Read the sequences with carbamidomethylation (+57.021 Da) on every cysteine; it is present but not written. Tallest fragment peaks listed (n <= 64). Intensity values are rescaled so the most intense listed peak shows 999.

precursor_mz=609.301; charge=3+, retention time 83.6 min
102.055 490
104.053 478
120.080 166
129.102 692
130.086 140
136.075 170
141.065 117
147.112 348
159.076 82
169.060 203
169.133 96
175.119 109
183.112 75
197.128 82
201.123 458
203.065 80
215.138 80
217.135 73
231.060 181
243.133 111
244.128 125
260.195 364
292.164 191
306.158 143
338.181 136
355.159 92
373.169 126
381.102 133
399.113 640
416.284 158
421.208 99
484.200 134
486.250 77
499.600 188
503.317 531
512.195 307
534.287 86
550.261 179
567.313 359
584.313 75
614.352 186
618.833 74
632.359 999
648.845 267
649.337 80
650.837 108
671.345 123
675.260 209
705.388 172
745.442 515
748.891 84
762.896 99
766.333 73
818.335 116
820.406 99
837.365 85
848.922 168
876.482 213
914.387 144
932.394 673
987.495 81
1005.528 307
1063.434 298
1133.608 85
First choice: EGN[Deamidated]DLYKEMIESGVIK (99%)
Elemental formula: C79H128N18O29S; Explained intensity: 76%; Cleavages seen: 14 of 15; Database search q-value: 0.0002; Precursor neutral mass: 1824.881 Da
Peak identities: y6 632.359, y1-H2O 129.102, b8-H2O 932.394, b4-H2O 399.113, y5 503.317, y7 745.442, a1 102.055, immonium M 104.053, y2 260.195, y10 2+ 567.313, y1 147.112, y9 1005.528, b5-H2O 512.195, b9-H2O 1063.434, y11 2+ 648.845, y8 876.482, b6-H2O 675.260, b2-H2O 169.060, internal-YK 292.164, y6-H2O 614.352, internal-N[Deamidated]D 231.060, y12 2+ 705.388, immonium Y 136.075, y15 2+ 848.922, y4 416.284, y1-NH3 130.086, internal-ESGV 373.169, internal-SGV 244.128, internal-IE 243.133, internal-YKE 421.208, y14 2+ 820.406, y13 2+ 762.896, internal-LYKE 534.287, y10 1133.608, a2 159.076, internal-IE-CO 215.138, internal-N[Deamidated]D-CO 203.065

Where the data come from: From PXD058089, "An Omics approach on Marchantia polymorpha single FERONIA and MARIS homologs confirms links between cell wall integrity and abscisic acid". The specimen is from Marchantia polymorpha. Proteolytic enzyme: trypsin. The spectra come from Q Exactive Plus, and fragmentation was by HCD.